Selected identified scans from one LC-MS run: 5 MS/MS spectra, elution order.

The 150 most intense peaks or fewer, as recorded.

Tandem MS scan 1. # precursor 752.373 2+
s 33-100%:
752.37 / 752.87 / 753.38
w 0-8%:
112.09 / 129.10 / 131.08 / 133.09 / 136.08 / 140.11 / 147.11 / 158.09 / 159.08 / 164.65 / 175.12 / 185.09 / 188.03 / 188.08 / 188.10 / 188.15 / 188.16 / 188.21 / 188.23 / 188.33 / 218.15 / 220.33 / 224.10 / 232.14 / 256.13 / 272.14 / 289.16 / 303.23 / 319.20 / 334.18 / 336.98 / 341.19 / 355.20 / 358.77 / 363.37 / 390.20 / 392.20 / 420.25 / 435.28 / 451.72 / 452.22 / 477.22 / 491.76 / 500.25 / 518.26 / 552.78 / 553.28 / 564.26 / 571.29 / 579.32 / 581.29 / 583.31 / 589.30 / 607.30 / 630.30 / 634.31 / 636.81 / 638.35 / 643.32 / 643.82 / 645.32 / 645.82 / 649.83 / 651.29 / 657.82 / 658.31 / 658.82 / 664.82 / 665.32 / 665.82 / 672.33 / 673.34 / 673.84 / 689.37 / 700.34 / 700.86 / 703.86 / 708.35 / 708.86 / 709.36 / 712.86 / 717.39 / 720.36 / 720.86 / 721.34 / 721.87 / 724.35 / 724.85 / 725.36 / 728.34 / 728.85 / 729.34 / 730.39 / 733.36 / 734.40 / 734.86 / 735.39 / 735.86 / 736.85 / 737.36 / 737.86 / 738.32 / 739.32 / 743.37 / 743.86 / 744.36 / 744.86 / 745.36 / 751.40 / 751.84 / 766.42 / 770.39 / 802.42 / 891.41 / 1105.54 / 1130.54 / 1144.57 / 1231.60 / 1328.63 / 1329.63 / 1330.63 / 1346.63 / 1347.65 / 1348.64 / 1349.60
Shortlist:
1. SAPSGPVR(me)SSSGMGGR	high, 90%
Modified residues: methylation on R8 | Monoisotopic mass: 1502.7260 Da | Observed mass: 1502.731 Da
What each peak is: 112.09 R-NH3 immonium, 131.08 a2+, 158.09 y1-NH3+, 159.08 b2+, 175.12 y1+, 185.09 PS internal, 232.14 y2+, 256.13 b3+, 272.14 y3-NH3+, 289.16 y3+, 477.22 y5+, 552.78 y11++, 564.26 y6+, 581.29 y12++, 636.81 b14++, 651.29 y7+, 664.82 y14-NH3++, 665.32 y14-NH3++ isotope, 665.82 y14-NH3++ 2nd isotope, 673.34 y14++, 673.84 y14++ isotope, 700.34 y15-NH3++, 708.86 y15++, 738.32 y8+, 739.32 y8+ isotope, 743.37 precursor-H2O++, 743.86 precursor-NH3++, 744.36 precursor-NH3++ isotope, 744.86 precursor-NH3++ 2nd isotope, 745.36 precursor-NH3++ 3rd isotope, 752.37 precursor++, 752.87 precursor++ isotope, 753.38 precursor++ 2nd isotope, 766.42 b8+, 891.41 y9-NH3+, 1144.57 y12-NH3+, 1231.60 y13-NH3+, 1328.63 y14-NH3+, 1329.63 b15+, 1330.63 b15+ isotope

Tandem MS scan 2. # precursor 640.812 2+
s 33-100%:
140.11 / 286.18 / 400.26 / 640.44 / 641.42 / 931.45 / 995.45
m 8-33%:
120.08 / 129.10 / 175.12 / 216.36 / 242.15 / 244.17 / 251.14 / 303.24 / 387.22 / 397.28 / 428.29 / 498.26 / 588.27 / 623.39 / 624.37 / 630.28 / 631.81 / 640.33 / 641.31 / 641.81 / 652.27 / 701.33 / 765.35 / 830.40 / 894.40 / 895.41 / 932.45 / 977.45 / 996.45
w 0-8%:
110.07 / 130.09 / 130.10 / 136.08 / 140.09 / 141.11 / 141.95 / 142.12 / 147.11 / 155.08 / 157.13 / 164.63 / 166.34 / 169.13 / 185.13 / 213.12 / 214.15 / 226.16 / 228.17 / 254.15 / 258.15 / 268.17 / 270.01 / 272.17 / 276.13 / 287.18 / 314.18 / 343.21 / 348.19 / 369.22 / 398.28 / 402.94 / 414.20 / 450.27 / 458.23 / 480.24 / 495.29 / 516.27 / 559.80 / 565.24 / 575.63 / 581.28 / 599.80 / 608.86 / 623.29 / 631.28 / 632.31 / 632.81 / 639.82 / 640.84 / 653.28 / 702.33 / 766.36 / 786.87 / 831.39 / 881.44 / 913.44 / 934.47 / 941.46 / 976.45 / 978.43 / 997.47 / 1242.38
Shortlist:
1. TK(prop)TEISEM(ox)NR	high, 90%
Modified residues: propionylation on K2 and oxidation on M8 | Monoisotopic mass: 1279.6078 Da | Observed mass: 1279.609 Da
What each peak is: 175.12 y1+, 268.17 b2-H2O+, 286.18 b2+, 287.18 b2+ isotope, 369.22 b3-H2O+, 387.22 b3+, 498.26 b4-H2O+, 516.27 b4+, 565.24 y4+, 581.28 y9-H2O++, 588.27 y5-CH4SO+, 631.81 precursor-H2O++, 632.31 precursor-H2O++ isotope, 632.81 precursor-H2O++ 2nd isotope, 652.27 y5+, 653.28 y5+ isotope, 765.35 y6+, 766.36 y6+ isotope, 830.40 y7-CH4SO+, 831.39 y7-CH4SO+ isotope, 894.40 y7+, 895.41 y7+ isotope, 931.45 y8-CH4SO+, 932.45 y8-CH4SO+ isotope, 995.45 y8+, 996.45 y8+ isotope

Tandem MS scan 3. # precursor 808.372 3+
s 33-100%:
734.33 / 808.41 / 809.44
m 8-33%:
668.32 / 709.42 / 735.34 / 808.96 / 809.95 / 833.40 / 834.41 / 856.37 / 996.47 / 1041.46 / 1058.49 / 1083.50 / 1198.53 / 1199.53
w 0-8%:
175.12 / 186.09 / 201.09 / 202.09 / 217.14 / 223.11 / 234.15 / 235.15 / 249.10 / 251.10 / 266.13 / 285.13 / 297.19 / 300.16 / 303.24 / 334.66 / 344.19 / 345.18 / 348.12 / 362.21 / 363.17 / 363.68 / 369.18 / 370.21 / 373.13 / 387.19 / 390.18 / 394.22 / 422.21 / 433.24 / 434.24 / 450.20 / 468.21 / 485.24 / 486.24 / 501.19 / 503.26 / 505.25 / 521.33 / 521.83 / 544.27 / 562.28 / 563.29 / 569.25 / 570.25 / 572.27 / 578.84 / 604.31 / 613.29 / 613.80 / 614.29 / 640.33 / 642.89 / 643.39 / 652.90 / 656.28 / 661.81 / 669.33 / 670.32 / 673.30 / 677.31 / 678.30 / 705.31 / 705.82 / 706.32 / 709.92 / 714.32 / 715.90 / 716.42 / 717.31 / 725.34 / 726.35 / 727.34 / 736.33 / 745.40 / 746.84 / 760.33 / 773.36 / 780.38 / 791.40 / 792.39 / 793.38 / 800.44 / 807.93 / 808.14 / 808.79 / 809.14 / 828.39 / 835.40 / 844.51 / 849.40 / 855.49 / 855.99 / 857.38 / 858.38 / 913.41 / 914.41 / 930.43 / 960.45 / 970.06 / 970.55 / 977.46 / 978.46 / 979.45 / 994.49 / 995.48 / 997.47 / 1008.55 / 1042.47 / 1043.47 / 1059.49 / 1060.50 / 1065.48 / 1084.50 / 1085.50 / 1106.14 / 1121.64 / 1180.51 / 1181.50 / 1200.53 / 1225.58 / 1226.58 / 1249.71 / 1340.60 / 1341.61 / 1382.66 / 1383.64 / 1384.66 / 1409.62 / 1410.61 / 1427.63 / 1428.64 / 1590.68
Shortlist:
1. HQGVM(ox)VGMGQK(prop)DSYVGDEAQSK	high, 90%
Modified residues: oxidation on M5 and propionylation on K11 | Monoisotopic mass: 2422.0893 Da | Observed mass: 2422.094 Da
What each peak is: 186.09 QG internal, 201.09 EA internal, 223.11 SY-CO internal, 234.15 y2+, 249.10 b2-NH3+, 251.10 SY internal, 266.13 b2+, 285.13 b5++, 300.16 K(prop)D internal, 334.66 b6++, 344.19 y3-H2O+, 345.18 y3-NH3+, 362.21 y3+, 363.17 b7++, 363.68 b7++ isotope, 369.18 K(prop)DS-H2O internal, 370.21 GQK(prop) internal, 373.13 GDEA internal, 387.19 K(prop)DS internal, 394.22 a4+, 422.21 b4+, 433.24 y4+, 434.24 y4+ isotope, 485.24 GQK(prop)D internal, 486.24 GQK(prop)D internal isotope, 505.25 b5-CH4SO+, 544.27 y5-H2O+, 562.28 y5+, 563.29 y5+ isotope, 569.25 b5+, 570.25 b5+ isotope, 613.29 b11++, 613.80 b11++ isotope, 640.33 a6+, 661.81 b12-H2O++, 668.32 b6+, 669.33 b6+ isotope, 677.31 y6+, 705.31 b13-H2O++, 705.82 b13-H2O++ isotope, 706.32 b13-H2O++ 2nd isotope, 714.32 b13++, 717.31 y7-NH3+, 725.34 b7+, 726.35 b7+ isotope, 734.33 y7+, 735.34 y7+ isotope, 746.84 y13-H2O++, 792.39 b8-CH4SO+, 828.39 a8+, 833.40 y8+, 834.41 y8+ isotope, 835.40 y8+ 2nd isotope, 849.40 b9-CH4SO+, 856.37 b8+, 857.38 b8+ isotope, 858.38 b8+ 2nd isotope, 913.41 b9+, 914.41 b9+ isotope, 977.46 b10-CH4SO+, 978.46 b10-CH4SO+ isotope, 996.47 y9+, 997.47 y9+ isotope, 1041.46 b10+, 1042.47 b10+ isotope, 1043.47 b10+ 2nd isotope, 1065.48 y10-H2O+, 1083.50 y10+, 1084.50 y10+ isotope, 1085.50 y10+ 2nd isotope, 1180.51 y11-H2O+, 1198.53 y11+, 1199.53 y11+ isotope, 1200.53 y11+ 2nd isotope, 1225.58 b11+, 1226.58 b11+ isotope, 1340.60 b12+, 1341.61 b12+ isotope, 1382.66 y12+, 1409.62 b13-H2O+, 1410.61 b13-NH3+, 1427.63 b13+, 1428.64 b13+ isotope

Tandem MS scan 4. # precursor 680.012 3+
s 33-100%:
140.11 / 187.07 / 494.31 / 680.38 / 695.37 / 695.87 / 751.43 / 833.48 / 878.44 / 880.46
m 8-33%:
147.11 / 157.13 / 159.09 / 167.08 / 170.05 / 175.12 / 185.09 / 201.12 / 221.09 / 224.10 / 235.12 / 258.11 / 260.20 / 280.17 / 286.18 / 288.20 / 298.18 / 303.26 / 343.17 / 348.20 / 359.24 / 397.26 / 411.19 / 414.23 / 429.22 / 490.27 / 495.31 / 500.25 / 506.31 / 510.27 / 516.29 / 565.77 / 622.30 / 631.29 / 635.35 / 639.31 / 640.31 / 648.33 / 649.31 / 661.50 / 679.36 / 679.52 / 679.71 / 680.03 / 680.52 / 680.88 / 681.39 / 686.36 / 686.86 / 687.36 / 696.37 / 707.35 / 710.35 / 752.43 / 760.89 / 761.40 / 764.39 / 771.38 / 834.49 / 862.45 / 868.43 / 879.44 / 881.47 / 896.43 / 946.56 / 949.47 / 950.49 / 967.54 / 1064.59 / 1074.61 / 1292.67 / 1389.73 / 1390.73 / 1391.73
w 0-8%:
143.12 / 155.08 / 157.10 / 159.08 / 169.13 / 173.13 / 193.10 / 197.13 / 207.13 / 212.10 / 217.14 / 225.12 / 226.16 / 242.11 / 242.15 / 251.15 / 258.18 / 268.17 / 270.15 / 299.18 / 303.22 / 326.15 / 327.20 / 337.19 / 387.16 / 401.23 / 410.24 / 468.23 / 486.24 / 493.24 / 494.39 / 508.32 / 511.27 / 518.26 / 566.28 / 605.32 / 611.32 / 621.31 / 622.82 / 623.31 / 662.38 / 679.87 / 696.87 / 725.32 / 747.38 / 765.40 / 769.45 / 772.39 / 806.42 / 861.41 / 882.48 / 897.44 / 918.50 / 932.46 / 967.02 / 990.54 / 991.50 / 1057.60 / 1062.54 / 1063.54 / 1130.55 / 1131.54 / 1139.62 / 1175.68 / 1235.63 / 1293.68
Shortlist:
1. YGPSLMPGGNK(prop)EAWPHIK	high, 90%
Modified residues: propionylation on K11 | Monoisotopic mass: 2037.0142 Da | Observed mass: 2037.014 Da
What each peak is: 147.11 y1+, 159.09 W immonium, 193.10 a2+, 212.10 PGG internal, 221.09 b2+, 224.10 GPS-H2O internal, 242.11 GPS internal, 260.20 y2+, 280.17 PSL-H2O internal, 298.18 PSL internal, 326.15 PGGN internal, 348.20 PHI internal, 387.16 b4-H2O+, 397.26 y3+, 429.22 PSLM internal, 490.27 a5+, 494.31 y4+, 495.31 y4+ isotope, 500.25 b5-H2O+, 510.27 PGGNK(prop) internal, 511.27 PGGNK(prop) internal isotope, 518.26 b5+, 631.29 b6-H2O+, 639.31 PGGNK(prop)E internal, 640.31 PGGNK(prop)E internal isotope, 686.36 y12-H2O++, 686.86 y12-NH3++, 687.36 y12-NH3++ isotope, 695.37 y12++, 695.87 y12++ isotope, 696.37 y12++ 2nd isotope, 696.87 y12++ 3rd isotope, 751.43 y6+, 752.43 y6+ isotope, 760.89 y13++, 761.40 y13++ isotope, 862.45 y7-H2O+, 880.46 y7+, 881.47 y7+ isotope, 882.48 y7+ 2nd isotope, 1064.59 y8+, 1292.67 y11+, 1293.68 y11+ isotope, 1389.73 y12+, 1390.73 y12+ isotope, 1391.73 y12+ 2nd isotope

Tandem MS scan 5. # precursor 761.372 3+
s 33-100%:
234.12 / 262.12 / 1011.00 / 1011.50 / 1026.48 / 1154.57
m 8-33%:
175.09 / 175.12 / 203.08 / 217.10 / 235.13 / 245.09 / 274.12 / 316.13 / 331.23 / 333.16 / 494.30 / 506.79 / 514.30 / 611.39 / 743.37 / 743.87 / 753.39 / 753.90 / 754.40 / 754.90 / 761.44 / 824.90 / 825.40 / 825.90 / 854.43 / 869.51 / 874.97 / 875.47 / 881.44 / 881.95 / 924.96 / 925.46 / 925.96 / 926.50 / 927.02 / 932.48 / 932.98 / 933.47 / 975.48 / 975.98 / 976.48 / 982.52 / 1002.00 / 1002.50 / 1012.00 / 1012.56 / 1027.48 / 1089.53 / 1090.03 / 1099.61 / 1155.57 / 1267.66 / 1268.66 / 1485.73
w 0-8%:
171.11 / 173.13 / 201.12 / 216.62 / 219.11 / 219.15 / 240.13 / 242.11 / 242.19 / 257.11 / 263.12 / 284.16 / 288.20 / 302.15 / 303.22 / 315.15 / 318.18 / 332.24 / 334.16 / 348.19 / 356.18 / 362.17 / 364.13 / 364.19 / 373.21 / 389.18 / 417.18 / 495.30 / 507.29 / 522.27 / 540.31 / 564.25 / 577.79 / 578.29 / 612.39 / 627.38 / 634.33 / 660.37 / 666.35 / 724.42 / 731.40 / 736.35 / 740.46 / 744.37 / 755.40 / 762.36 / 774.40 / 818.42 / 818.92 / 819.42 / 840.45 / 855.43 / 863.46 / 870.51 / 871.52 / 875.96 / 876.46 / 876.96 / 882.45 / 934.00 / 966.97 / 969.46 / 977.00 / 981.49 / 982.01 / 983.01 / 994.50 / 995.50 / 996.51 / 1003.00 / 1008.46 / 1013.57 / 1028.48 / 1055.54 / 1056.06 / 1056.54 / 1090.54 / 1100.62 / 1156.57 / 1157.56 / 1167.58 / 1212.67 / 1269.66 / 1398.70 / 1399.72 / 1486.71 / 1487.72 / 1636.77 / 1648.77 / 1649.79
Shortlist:
1. NFATSLYSMIKGDTSGDYK(prop)K	high, 85%
2. NFATSLYSMIKGDTSGDYKK(prop)	very low, 5%
The peaks do not settle the modification site.
Modified residues: propionylation on K19 | Monoisotopic mass: 2281.0936 Da | Observed mass: 2281.094 Da
What each peak is (first sequence): 173.13 SL-CO internal, 201.12 SL internal, 219.11 FA internal, 234.12 a2+, 235.13 a2+ isotope, 242.19 IK internal, 245.09 b2-NH3+, 262.12 b2+, 263.12 b2+ isotope, 315.15 b3-H2O+, 316.13 b3-NH3+, 331.23 y2+, 332.24 y2+ isotope, 333.16 b3+, 334.16 b3+ isotope, 348.19 YK(prop) internal, 364.19 SLY internal, 373.21 ATSL internal, 417.18 b4-NH3+, 494.30 y3+, 495.30 y3+ isotope, 577.79 y10++, 578.29 y10++ isotope, 666.35 y5+, 736.35 y6-NH3+, 743.37 y13++, 743.87 y13++ isotope, 744.37 y13++ 2nd isotope, 824.90 y14++, 825.40 y14++ isotope, 825.90 y14++ 2nd isotope, 854.43 y7+, 855.43 y7+ isotope, 881.44 y15++, 881.95 y15++ isotope, 882.45 y15++ 2nd isotope, 924.96 y16++, 925.46 y16++ isotope, 925.96 y16++ 2nd isotope, 966.97 y17-NH3++, 969.46 y8+, 975.48 y17++, 975.98 y17++ isotope, 976.48 y17++ 2nd isotope, 1002.00 y18-H2O++, 1002.50 y18-H2O++ isotope, 1003.00 y18-H2O++ 2nd isotope, 1008.46 y9-H2O+, 1011.00 y18++, 1011.50 y18++ isotope, 1012.00 y18++ 2nd isotope, 1026.48 y9+, 1027.48 y9+ isotope, 1028.48 y9+ 2nd isotope, 1154.57 y10+, 1155.57 y10+ isotope, 1156.57 y10+ 2nd isotope, 1157.56 y10+ 3rd isotope, 1267.66 y11+, 1268.66 y11+ isotope, 1269.66 y11+ 2nd isotope, 1398.70 y12+, 1399.72 y12+ isotope, 1485.73 y13+

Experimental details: Species sampled: Homo sapiens. Experimental condition: strain: U2OS; material: cells (histone gel bands from total extract). Cleavage enzyme: trypsin. The spectra come from Q Exactive HF, and fragmentation was by HCD.